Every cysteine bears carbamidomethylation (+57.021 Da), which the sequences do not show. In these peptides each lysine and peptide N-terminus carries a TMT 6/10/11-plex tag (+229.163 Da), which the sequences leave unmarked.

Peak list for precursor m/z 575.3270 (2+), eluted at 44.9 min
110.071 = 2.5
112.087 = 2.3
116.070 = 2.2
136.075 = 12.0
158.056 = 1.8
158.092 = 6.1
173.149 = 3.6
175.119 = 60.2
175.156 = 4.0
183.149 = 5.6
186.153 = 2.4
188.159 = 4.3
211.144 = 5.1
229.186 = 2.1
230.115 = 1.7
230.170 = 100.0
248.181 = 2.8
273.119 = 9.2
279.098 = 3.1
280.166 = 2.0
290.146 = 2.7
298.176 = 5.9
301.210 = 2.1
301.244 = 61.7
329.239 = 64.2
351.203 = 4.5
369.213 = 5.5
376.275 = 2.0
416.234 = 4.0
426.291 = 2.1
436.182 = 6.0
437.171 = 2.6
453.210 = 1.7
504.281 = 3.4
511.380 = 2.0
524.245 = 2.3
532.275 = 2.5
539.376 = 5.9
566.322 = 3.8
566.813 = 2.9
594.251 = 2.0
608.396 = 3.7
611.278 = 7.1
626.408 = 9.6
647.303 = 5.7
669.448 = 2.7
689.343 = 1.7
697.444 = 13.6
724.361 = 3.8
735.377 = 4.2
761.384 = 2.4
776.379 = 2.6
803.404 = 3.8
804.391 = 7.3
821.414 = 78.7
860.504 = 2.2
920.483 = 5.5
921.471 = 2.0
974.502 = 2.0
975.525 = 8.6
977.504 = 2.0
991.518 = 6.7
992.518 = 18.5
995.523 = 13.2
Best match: VPLSAYDR (near certain, 99%)
Mods: only the fixed ones | Calculated mass: 1148.6393 Da | Error: +0.2 ppm | Cleavages seen: 7 of 7 | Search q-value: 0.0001 | Source protein: Serine/arginine repetitive matrix protein 2 (Srrm2, Q8BTI8) | Position in protein: 2338-2345 | Taxon: Mus musculus | Order not fixed by the main ion series: none
Marked peaks: y1 175.12 | y2 290.15 | y3 453.21 | y4 524.25 | y5 611.28 | y6 724.36 | y7 821.41 | b1 329.24 | b2 426.29 | b3 539.38 | b4 626.41 | b5 697.44 | b6 860.50 | b7 975.53 | y1-NH3 158.09 | y2-NH3 273.12 | y3-NH3 436.18 | y5-NH3 594.25 | y7-H2O 803.40 | y7-NH3 804.39 | b4-H2O 608.40 | a1 301.24 | a3 511.38 | a5 669.45 | parent-H2O^2 566.32 | parent-NH3^2 566.81 | internal-PL-CO 183.15 | internal-PL 211.14 | internal-YD 279.10 | internal-PLS-H2O 280.17 | internal-PLS 298.18 | internal-PLSA 369.21 | internal-PLSAY 532.28 | internal-PLSAYD 647.30 | R-NH3 immonium 112.09 | Y immonium 136.08 | cleaved tag 230.17

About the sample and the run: The study's record names Homo sapiens and Mus musculus. The sample: method: TMT isobaric labelling, high pH reversed-phase fractionation, nanoLC-MS/MS DDA; fraction: fraction 11. Enzymatic digestion was performed using trypsin. Fragmentation by HCD.